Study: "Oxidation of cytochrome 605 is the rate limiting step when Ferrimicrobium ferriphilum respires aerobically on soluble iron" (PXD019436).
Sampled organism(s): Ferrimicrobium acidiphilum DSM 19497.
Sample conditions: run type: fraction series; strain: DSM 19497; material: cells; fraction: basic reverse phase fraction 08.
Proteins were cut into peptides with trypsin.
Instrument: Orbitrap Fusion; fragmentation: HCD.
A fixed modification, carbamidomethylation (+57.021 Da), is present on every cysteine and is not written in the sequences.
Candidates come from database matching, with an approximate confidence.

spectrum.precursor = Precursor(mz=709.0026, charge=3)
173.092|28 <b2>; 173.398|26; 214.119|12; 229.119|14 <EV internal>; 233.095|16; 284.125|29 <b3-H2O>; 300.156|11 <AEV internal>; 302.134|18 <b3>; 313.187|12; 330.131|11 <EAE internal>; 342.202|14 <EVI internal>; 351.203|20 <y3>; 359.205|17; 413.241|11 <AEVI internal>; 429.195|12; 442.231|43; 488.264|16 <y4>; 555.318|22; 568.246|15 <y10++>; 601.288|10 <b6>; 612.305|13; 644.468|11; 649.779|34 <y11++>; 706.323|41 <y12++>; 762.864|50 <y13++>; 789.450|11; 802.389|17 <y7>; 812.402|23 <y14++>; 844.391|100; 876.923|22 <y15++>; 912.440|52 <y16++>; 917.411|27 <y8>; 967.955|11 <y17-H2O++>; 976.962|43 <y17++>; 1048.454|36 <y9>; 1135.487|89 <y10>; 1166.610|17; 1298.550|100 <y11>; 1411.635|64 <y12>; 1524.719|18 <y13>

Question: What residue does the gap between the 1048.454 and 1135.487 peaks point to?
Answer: It works out to 87.033, which fits serine (S) (residue mass 87.032).

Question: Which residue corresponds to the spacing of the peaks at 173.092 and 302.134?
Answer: Observed difference: 129.042. Matching residue: glutamate (E). Residue mass: 129.043.

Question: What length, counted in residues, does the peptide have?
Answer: The peptide is 19 residues long.

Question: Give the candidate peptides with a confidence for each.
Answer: ATEAEVILYSMDNEAHFGK - very high

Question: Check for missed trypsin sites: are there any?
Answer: No, none.

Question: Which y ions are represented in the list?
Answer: y3, y4, y7, y8, y9, y10, y11, y12, y13, y14, y15, y16 and y17.

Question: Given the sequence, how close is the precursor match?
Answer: +1.2 ppm, based on a calculated m/z of 709.0017.